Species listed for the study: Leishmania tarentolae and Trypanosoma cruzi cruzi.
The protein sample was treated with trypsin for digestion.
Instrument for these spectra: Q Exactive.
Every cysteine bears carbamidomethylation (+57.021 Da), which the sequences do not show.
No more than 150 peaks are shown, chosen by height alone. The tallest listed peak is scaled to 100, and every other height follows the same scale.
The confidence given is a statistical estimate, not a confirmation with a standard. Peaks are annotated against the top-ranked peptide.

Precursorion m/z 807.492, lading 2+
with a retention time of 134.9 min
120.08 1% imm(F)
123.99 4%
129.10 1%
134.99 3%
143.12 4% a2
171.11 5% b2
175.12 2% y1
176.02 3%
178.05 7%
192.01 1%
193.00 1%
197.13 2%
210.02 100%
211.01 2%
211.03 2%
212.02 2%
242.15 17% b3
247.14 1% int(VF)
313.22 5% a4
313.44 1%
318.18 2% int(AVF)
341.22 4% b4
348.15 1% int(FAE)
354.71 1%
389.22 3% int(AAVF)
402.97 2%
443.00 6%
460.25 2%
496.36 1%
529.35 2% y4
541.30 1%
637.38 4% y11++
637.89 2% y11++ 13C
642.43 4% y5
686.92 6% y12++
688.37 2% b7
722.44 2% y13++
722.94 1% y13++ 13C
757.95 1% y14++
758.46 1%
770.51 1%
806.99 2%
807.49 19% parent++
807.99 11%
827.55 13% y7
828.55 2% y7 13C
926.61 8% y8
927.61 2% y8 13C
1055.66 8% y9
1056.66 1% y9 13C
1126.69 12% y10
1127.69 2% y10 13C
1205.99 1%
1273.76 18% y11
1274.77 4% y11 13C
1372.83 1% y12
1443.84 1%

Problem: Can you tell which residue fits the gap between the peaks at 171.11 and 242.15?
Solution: Gap: 71.04 | Match: alanine (A) | Residue mass: 71.04

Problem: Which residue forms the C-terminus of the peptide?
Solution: Arginine [R].

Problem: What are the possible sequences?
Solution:
1. VAAVFAEVGKILLQR (99%)

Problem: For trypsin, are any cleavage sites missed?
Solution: 1: after K10.

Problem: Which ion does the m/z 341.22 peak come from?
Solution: The ion observed at m/z 341.22 is b4. It represents the first 4 residues (VAAV), charge 1+.

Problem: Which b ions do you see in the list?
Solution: b2, b3, b4 and b7.

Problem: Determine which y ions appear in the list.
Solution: y1, y4, y5, y7, y8, y9, y10, y11, y12, y13 and y14.